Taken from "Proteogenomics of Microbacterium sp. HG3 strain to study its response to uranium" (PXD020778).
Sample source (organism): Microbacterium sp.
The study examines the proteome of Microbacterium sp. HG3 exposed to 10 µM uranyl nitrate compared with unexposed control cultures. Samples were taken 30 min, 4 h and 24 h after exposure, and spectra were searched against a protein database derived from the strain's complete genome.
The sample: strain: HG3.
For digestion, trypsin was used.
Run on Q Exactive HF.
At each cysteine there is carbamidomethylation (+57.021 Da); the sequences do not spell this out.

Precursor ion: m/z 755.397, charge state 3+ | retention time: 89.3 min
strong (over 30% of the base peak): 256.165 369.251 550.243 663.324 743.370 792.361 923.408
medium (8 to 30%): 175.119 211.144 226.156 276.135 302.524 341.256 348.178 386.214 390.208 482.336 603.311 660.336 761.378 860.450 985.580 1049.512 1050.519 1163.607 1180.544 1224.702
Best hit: AAILLPKDYVGTVMELCQSR
Confidence: 99%
Mods: only the fixed ones | Elemental formula: C99H166N26O30S2 | Share of listed intensity explained: 75% | Bonds covered: 11 of 19 | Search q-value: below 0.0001 | Source protein: Elongation factor 4 (lepA, A0AAJ5VDQ4) | Protein positions: 420-439 | Precursor neutral mass: 2263.169 Da
Fragment annotation: y7 = 923.408, b3 = 256.165, y4 = 550.243, y6 = 792.361, y5 = 663.324, b4 = 369.251, y1 = 175.119, y10 = 1180.544, b12-H2O = 1224.702, internal-LP = 211.144, y3 = 390.208, internal-PKDYV = 603.311, internal-PKDYVG = 660.336, b9 = 985.580, a4 = 341.256, b5 = 482.336, internal-PK = 226.156